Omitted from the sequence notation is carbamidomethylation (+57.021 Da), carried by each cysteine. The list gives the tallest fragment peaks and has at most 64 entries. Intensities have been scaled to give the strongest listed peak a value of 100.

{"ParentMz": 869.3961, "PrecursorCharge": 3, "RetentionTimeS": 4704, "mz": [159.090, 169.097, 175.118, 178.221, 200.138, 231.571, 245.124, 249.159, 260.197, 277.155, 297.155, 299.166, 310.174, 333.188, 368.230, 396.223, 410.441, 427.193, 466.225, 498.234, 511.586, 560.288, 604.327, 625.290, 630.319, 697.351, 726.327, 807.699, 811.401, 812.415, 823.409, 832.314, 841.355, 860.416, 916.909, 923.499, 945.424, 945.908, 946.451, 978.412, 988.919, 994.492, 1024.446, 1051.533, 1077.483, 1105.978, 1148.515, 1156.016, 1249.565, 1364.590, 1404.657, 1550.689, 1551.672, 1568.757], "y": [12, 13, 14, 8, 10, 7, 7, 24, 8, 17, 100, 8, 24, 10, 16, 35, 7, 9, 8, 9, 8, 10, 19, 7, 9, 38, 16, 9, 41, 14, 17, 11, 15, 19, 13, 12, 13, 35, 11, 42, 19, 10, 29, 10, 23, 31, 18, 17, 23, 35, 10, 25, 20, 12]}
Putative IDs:
  PAQVYASGPNAWDTAVHDASEEYK, probability 0.99
Modifications: none | Formula: C115H164N30O40 | Monoisotopic mass: 2605.1721 Da | Intensity explained: 52% | Source protein: Transmembrane protein 222 (TMEM222, Q9H0R3) | Protein positions: 110-133 | Taxon: Homo sapiens | Observed mass: 2605.166 Da
Peak assignments:
| m/z | ion |
|---|---|
| 310.174 | y2 |
| 726.327 | y6 |
| 841.355 | y7 |
| 978.412 | y8 |
| 1077.483 | y9 |
| 1148.515 | y10 |
| 1249.565 | y11 |
| 625.290 | y11(2+) |
| 1364.590 | y12 |
| 1550.689 | y13 |
| 916.909 | y16(2+) |
| 945.424 | y17(2+) |
| 988.919 | y18(2+) |
| 1024.446 | y19(2+) |
| 1105.978 | y20(2+) |
| 169.097 | b2 |
| 297.155 | b3 |
| 396.223 | b4 |
| 630.319 | b6 |
| 368.230 | a4 |
| 159.090 | imm W |

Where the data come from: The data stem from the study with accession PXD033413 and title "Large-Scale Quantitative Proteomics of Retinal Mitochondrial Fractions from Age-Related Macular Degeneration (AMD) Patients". Species: Homo sapiens. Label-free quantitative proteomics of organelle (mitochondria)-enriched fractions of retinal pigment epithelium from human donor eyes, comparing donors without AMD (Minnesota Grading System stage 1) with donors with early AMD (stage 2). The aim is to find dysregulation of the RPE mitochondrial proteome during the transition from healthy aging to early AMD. Sample details: material: retinal pigment epithelium, organelle-enriched fraction; clinical group: early AMD (Minnesota Grading System stage 2). Proteins were cut into peptides with trypsin. Recorded on Orbitrap Fusion Lumos.